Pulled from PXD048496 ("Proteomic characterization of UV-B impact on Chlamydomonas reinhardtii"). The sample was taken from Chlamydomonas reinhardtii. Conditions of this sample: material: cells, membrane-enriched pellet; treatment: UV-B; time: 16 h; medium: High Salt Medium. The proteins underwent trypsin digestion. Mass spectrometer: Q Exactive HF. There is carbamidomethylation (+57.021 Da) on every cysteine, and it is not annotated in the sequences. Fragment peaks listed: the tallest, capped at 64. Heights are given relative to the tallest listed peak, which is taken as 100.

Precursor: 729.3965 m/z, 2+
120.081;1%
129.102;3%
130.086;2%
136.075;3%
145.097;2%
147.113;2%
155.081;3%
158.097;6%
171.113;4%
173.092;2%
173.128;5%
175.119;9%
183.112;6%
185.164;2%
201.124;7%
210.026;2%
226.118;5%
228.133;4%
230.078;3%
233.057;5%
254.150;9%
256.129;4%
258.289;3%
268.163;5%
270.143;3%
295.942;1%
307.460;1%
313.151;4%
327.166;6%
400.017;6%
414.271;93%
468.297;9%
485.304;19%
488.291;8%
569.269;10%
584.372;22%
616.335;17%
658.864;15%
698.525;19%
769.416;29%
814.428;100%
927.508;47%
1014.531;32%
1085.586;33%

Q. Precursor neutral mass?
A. It comes to 1456.778 Da, via (m/z − 1.00728) × 2.

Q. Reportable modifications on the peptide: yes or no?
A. Yes, it bears deamidation on N8.

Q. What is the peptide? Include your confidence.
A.
- VTATASIN(+0.98)DVAPGIK (0.95)

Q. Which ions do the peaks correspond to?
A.
y1-H2O+	129.102
y1-NH3+	130.086
int TA-CO	145.097
y1+	147.113
int PG	155.081
int VA	171.113
int TA	173.092
a2+	173.128
b2-H2O+	183.112
b2+	201.124
int APG	226.118
b3-H2O+	254.150
int VAP	268.163
y4+	414.271
y5+	485.304
y6+	584.372
y8+	814.428
y9+	927.508
y10+	1014.531
y11+	1085.586